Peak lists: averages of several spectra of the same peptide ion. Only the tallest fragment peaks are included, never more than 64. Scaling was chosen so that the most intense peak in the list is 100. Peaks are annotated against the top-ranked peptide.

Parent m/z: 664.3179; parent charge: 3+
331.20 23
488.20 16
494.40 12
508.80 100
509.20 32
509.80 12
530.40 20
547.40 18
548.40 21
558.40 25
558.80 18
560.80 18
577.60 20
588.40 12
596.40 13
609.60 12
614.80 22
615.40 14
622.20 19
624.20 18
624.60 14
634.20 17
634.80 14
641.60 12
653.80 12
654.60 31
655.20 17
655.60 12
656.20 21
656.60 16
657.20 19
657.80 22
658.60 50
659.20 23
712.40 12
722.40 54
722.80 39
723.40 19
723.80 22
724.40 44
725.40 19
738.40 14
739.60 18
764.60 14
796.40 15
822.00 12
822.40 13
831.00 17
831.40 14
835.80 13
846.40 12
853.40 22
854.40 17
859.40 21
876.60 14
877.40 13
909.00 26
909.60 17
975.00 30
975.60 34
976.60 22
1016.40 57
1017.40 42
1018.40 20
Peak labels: 331.20 y3, 494.40 y4, 724.40 y6, 853.40 y7, 1016.40 y8, 508.80 y8²⁺, 558.40 y9²⁺, 614.80 y10²⁺, 722.40 y12²⁺, 846.40 y14²⁺, 548.40 b5, 975.60 b9, 831.00 b14²⁺, 859.40 b15²⁺, 909.00 b16²⁺, 658.60 p-H2O³⁺, 725.40 y6 13C, 976.60 b9 13C, 1017.40 y8 13C
Top candidate: GLETFSQLVYEDDYGVR (99%)
Modifications: none | Formula: C89H131N21O31 | Intensity explained: 44% | Backbone bonds with an ion: 11 of 16 | Order taken from the database: G1-E3, T4-F5, S6-Q7

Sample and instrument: Sample species: Danio rerio. Fragmented by CID. Fragment tolerance: 0.5 m/z.